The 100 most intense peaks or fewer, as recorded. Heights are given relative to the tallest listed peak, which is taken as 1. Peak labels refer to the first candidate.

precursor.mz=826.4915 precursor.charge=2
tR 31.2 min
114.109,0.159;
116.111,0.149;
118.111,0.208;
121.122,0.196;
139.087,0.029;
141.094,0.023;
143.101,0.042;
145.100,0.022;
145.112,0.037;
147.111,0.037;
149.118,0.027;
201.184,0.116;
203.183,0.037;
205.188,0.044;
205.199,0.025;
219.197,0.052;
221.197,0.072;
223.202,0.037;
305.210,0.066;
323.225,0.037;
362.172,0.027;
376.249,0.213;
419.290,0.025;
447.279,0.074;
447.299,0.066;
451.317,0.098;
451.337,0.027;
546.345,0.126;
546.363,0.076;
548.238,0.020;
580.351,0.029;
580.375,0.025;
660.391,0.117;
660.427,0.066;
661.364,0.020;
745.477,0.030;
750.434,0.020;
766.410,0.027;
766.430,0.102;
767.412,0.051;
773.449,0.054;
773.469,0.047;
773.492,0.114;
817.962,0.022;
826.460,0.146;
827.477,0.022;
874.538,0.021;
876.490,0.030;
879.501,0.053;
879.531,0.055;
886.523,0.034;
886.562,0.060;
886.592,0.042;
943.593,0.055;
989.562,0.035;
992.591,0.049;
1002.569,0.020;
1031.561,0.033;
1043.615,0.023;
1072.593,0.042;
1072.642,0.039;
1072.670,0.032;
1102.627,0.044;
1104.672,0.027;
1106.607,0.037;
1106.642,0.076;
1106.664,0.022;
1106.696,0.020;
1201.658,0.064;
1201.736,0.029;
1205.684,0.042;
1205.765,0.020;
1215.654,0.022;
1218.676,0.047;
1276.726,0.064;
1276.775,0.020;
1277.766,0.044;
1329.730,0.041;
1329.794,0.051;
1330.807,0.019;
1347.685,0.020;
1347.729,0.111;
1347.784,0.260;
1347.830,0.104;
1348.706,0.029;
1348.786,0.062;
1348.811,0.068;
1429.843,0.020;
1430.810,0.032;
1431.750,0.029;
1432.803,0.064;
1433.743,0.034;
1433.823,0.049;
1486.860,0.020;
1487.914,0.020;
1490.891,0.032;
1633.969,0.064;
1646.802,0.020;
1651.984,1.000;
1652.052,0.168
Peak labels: 114.109 is reporter, 116.111 is reporter, 118.111 is reporter, 121.122 is reporter, 305.210 is intact tag, 376.249 is b1, 419.290 is a2, 447.279 is b2, 451.317 is y1, 546.363 is b3, 580.351 is y2, 660.391 is b4, 766.430 is y4, 773.492 is b5, 879.501 is y5, 886.562 is b6, 943.593 is b7, 992.591 is y6, 1072.642 is b8, 1106.642 is y7, 1201.658 is b9, 1205.684 is y8, 1276.726 is y9, 1651.984 is prec
What it could be:
1) (+304.21)-AAVNLLGEEK(+304.21) [very high, 99%]
Mods: an iTRAQ 8-plex tag on the N-terminus and an iTRAQ 8-plex tag on K10
Chemical formula: C59[13C]14H126N18[15N]2O22
Calculated monoisotopic mass: 1650.9766 Da
Error: -4.9 ppm
Intensity explained: 48%
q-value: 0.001
From protein: Receptor expression-enhancing protein (REEP5, A0ABI7Z4J3)
Location: 209-218
Protein's organism: Felis catus

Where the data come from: The sample was prepared from Felis catus. Sample details: time: 7 days post-infection. Protein digestion was performed with trypsin. Analysis was carried out on TripleTOF 5600.